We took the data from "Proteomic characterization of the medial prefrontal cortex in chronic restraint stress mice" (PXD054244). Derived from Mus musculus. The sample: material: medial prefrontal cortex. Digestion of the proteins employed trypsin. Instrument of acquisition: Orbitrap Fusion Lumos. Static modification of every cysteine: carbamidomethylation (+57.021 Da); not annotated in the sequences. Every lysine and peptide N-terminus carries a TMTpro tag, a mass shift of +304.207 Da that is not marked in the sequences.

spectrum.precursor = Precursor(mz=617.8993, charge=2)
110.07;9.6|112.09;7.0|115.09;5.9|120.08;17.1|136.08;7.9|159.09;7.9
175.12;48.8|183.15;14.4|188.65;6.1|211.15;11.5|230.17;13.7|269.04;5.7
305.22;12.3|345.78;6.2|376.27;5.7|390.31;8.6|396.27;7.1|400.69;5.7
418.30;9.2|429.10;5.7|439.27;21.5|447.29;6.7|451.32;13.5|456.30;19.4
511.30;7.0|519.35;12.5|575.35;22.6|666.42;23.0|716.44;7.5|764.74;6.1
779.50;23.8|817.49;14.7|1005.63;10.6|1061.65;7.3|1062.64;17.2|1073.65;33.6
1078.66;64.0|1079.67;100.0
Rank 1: ITFLPLAR (95%)
Monoisotopic mass: 1233.7770 Da
Precursor error: +5.7 ppm
Intensity explained: 36%
Bond coverage: 5 of 7
Taxon: Mus musculus
Precursor neutral mass: 1233.784 Da
Fragment assignments:
- 112.09: imm R-NH3
- 120.08: imm F
- 175.12: y1
- 305.22: cleaved tag
- 390.31: a1
- 418.30: b1
- 439.27: y4-NH3
- 456.30: y4
- 519.35: b2
- 666.42: b3
- 716.44: y6
- 779.50: b4
- 817.49: y7